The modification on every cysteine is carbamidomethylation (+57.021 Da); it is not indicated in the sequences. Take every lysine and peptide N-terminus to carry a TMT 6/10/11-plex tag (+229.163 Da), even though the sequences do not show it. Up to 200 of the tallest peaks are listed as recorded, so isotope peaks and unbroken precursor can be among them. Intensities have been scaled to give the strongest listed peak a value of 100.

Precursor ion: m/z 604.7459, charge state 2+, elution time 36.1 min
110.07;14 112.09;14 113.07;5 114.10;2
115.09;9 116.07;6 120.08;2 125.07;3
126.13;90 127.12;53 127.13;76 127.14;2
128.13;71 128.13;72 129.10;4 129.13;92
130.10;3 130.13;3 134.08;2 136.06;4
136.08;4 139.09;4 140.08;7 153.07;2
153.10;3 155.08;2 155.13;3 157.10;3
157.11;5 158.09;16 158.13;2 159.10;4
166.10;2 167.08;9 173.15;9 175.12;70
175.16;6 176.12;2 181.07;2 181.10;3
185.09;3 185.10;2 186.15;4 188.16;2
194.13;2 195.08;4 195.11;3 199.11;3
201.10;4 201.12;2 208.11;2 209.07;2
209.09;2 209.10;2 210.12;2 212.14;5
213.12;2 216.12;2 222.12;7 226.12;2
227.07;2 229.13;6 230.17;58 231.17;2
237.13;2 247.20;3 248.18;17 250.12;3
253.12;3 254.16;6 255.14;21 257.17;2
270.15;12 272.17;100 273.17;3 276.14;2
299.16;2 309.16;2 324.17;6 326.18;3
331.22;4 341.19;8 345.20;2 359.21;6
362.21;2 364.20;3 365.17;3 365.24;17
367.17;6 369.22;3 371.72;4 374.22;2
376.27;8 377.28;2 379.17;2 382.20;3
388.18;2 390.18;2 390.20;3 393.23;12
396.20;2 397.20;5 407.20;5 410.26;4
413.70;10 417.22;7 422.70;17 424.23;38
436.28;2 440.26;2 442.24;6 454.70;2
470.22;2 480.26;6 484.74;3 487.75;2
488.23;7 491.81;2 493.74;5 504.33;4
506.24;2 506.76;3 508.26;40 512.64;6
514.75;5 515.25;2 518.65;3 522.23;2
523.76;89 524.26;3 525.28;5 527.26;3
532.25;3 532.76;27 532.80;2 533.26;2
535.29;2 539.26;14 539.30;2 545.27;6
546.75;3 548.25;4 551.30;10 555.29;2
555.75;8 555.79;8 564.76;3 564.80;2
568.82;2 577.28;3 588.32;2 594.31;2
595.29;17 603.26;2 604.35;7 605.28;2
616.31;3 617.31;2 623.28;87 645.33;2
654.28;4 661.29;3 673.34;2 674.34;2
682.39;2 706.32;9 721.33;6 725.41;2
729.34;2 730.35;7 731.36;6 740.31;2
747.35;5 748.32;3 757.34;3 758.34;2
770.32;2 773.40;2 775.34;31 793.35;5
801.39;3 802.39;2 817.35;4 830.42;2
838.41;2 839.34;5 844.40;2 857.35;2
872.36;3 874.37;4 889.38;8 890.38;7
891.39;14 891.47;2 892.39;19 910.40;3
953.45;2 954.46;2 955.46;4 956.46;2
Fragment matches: 175.12 y1, 272.17 y2, 393.23 b1, 508.26 b2, 623.28 b3, 770.32 b4, 157.11 y1-18, 158.09 y1-17, 254.16 y2-18, 255.14 y2-17, 341.19 y3-98, 488.23 y4-98, 706.32 b4-64, 839.34 b5-98, 365.24 a1, 480.26 a2, 595.29 a3, 555.75 parent-98(2+), 112.09 Imm-R-17, 136.08 Imm-Y, 230.17 whole tag, 126.13 reporter, 127.12 reporter, 127.13 reporter, 127.14 reporter, 128.13 reporter, 128.13 reporter, 129.13 reporter, 130.13 reporter, 176.12 y1+i, 231.17 whole tag+i, 273.17 y2+i
Sequences that fit: {"YDDM(ox)S(ph)PR": 0.99}
Modifications: oxidation on M4 and phosphorylation on S5
Formula: C44[13C]4H75N11[15N]O20PS
Monoisotopic mass: 1207.4783 Da
Bond coverage: 6 of 6
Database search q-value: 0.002
Protein match: Heterogeneous nuclear ribonucleoprotein K (HNRNPK, P61978)
Residues: 280-286
Order taken from the database: none

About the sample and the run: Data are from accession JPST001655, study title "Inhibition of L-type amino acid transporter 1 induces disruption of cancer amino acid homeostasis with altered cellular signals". Species of origin: Homo sapiens. Proteolytic enzyme: trypsin. Spectra from Q Exactive.